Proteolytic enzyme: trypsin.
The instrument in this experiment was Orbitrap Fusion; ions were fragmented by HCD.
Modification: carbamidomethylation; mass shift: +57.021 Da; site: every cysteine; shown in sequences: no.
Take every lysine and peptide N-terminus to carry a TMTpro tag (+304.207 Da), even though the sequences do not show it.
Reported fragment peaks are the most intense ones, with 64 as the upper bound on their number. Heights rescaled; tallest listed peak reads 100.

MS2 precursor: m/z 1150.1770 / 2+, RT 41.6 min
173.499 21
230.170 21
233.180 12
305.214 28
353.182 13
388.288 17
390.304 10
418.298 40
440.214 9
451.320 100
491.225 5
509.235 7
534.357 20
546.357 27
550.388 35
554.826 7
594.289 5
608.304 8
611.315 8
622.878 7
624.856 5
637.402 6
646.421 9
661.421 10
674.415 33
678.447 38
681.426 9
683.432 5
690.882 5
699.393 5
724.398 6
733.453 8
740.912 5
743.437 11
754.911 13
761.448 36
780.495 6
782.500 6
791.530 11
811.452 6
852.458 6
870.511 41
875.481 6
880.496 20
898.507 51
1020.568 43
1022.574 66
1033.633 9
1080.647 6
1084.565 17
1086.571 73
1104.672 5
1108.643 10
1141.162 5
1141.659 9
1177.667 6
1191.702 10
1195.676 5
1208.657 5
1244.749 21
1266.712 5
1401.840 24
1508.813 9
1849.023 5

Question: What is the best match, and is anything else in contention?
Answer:
1. LQQSHPLSANQIQVK: 99%

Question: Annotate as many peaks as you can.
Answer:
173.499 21 ?
230.170 21 ?
233.180 12 ?
305.214 28 cleaved tag
353.182 13 ?
388.288 17 ?
390.304 10 a1
418.298 40 b1
440.214 9 ?
451.320 100 y1
491.225 5 ?
509.235 7 ?
534.357 20 ?
546.357 27 b2
550.388 35 y2
554.826 7 b7^2+
594.289 5 ?
608.304 8 ?
611.315 8 PLSANQ internal
622.878 7 ?
624.856 5 b9-18^2+
637.402 6 ?
646.421 9 a3
661.421 10 y3-17
674.415 33 b3
678.447 38 y3
681.426 9 ?
683.432 5 ?
690.882 5 b10^2+
699.393 5 ?
724.398 6 ?
733.453 8 a4
740.912 5 ?
743.437 11 b4-18
754.911 13 b11^2+
761.448 36 b4
780.495 6 ?
782.500 6 ?
791.530 11 y4
811.452 6 b12^2+
852.458 6 ?
870.511 41 a5
875.481 6 b13^2+
880.496 20 b5-18
898.507 51 b5
1020.568 43 ?
1022.574 66 ?
1033.633 9 y6
1080.647 6 a7
1084.565 17 ?
1086.571 73 ?
1104.672 5 y7
1108.643 10 b7
1141.162 5 precursor-18^2+
1141.659 9 precursor-17^2+
1177.667 6 b8-18
1191.702 10 y8
1195.676 5 b8
1208.657 5 ?
1244.749 21 ?
1266.712 5 b9
1401.840 24 y10
1508.813 9 b11
1849.023 5 b14

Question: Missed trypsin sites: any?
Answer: Missed cleavages: none.

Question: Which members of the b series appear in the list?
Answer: b1, b2, b3, b4, b5, b7, b8, b9, b10, b11, b12, b13 and b14.